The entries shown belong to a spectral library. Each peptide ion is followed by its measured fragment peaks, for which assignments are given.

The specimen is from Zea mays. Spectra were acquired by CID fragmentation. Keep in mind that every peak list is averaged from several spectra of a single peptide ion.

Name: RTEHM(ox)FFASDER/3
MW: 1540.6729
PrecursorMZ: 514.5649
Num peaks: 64
262.627 28 b4^2+
267.111 11
275.176 8
290.148 16
302.090 8
304.154 36 y2
305.150 16
322.643 13
336.147 21 b5^2+
336.642 15
342.177 8
359.198 26 a3
363.683 10
387.188 19 b3
388.210 7
395.675 9
396.670 13
407.187 13
409.176 9
409.682 25 b6^2+
419.180 7 y3
430.230 11
437.210 10
444.075 8
450.635 7
451.214 27
469.209 16
470.721 11
479.234 8
482.272 8
483.201 7 b7^2+
493.222 35 parent-CH4SO^3+
496.252 18 a4
505.658 7
506.211 49 y4
516.253 6
524.248 75 b4
551.302 7
562.751 7
577.253 81 y5
578.244 43 y9^2+
579.255 11
587.752 15
588.263 7
600.347 9
607.282 10 b5-CH4SO
610.741 21 b10-H2O^2+
619.764 7 b10^2+
620.762 10
638.285 6
662.246 8
671.285 14 b5
675.379 7
706.303 16 y6-H2O
709.296 7
722.352 7
724.317 100 y6
776.349 8
801.330 7 b6-NH3
855.375 10
871.387 57 y7
932.471 10
955.421 10
1018.421 6 y8
Confidence: confident, 99%

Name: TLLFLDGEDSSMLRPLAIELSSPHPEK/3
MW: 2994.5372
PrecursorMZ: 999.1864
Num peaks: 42
187.141 14 a2
215.135 29 b2
233.161 11
328.217 82 b3
373.201 20 y3
447.289 27 a4
457.274 17 b4-H2O
475.284 72 b4
489.262 15 internal LFLD
560.373 24 a5
570.357 19 b5-H2O
588.367 47 b5
607.310 14 y5
685.384 8 b6-H2O
694.343 11 y6
703.393 41 b6
709.878 8
760.414 9 b7
781.374 17 y7
787.429 17 y14^2+
789.884 11 b14^2+
841.083 8
843.969 9 y15^2+
889.455 12 b8
890.104 19 y24^3+
894.456 13 y8
909.488 9 y16^2+
927.798 41 y25^3+
953.006 12 y17^2+
965.493 7 y26^3+
993.168 12 parent-H2O^3+
996.521 19 y18^2+
1004.482 7 b9
1023.498 13 y9
1054.034 27 y19^2+
1118.555 15 y20^2+
1136.582 8 y10
1147.064 63 y21^2+
1204.576 100 y22^2+
1261.119 71 y23^2+
1334.652 57 y24^2+
1391.193 19 y25^2+
Confidence: confident, 99%